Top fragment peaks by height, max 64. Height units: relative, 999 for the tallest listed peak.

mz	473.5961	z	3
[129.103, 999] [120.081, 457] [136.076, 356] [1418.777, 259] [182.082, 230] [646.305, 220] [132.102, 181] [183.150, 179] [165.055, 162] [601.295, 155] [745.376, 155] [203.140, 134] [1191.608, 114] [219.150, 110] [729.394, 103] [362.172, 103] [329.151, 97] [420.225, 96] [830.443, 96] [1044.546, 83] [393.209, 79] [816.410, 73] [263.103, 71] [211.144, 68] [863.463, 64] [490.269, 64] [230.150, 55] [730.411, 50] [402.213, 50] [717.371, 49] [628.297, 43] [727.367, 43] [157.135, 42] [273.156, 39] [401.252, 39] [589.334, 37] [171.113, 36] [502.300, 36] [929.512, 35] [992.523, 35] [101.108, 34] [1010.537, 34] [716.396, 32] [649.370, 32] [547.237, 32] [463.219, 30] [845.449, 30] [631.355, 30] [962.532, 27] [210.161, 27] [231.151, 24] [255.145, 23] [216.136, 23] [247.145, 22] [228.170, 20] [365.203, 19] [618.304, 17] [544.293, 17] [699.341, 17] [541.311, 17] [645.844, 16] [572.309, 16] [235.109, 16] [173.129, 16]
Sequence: KVFDVTKGSKFY
Probability correct: 99%
Other contenders: nothing close
Modified residues: none
Formula: C68H103N15O18
Calculated mass: 1417.7606 Da
Share of listed intensity explained: 45%
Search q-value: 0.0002
Protein's organism: Homo sapiens
Neutral mass: 1417.766 Da
Residues whose order the peaks leave open: G8-S9
Assigned peaks: 182.082: y1 | 329.151: y2 | 601.295: y5 | 729.394: y6 | 365.203: y6 2+ | 830.443: y7 | 929.512: y8 | 1044.546: y9 | 1191.608: y10 | 645.844: y11 2+ | 228.170: b2 | 490.269: b4 | 589.334: b5 | 962.532: b9 | 210.161: b2-H2O | 211.144: b2-NH3 | 572.309: b5-NH3 | 101.108: a1 | 1418.777: precursor | 255.145: int(KGS-H2O) | 273.156: int(KGS) | 362.172: int(VFD) | 401.252: int(KGSK) | 420.225: int(GSKF) | 463.219: int(FDVT) | 120.081: immonium F | 136.076: immonium Y

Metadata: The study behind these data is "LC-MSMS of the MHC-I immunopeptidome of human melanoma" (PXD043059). Sample species: Homo sapiens. Experimental condition: extract: MHC class I immunoprecipitated peptides. These peptides were analyzed without prior protease digestion. Instrument | orbitrap.